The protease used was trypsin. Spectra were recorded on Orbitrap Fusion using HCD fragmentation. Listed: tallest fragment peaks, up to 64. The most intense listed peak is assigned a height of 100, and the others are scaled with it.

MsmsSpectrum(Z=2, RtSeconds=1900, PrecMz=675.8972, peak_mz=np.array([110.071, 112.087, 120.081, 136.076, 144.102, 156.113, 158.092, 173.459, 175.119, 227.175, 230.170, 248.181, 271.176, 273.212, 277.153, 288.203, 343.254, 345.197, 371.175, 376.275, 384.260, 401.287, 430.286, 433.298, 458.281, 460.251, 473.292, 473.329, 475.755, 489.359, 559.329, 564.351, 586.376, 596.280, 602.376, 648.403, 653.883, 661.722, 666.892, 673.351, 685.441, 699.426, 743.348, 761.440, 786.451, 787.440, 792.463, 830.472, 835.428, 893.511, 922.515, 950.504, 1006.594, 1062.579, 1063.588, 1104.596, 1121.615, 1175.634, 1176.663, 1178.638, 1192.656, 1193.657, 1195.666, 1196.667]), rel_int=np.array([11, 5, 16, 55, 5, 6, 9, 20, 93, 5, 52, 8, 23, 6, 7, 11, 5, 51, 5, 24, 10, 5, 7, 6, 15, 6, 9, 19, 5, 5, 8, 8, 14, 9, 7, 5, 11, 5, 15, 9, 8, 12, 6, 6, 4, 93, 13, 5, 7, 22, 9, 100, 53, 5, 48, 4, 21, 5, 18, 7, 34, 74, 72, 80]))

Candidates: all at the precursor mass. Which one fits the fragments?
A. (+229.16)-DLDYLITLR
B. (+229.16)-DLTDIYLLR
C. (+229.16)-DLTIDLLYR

Candidate B, (+229.16)-DLTDIYLLR.

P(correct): 0.99
Labelled peaks:
* 112.087 = R-NH3 immonium
* 136.076 = Y immonium
* 158.092 = y1-NH3
* 175.119 = y1
* 227.175 = int. LL
* 230.170 = intact tag
* 271.176 = y2-NH3
* 277.153 = int. IY
* 288.203 = y2
* 345.197 = b1
* 384.260 = y3-NH3
* 401.287 = y3
* 430.286 = a2
* 458.281 = b2
* 559.329 = b3
* 564.351 = y4
* 666.892 = precursor-H2O 2+
* 787.440 = b5
* 792.463 = y6
* 893.511 = y7
* 950.504 = b6
* 1006.594 = y8
* 1063.588 = b7
* 1176.663 = b8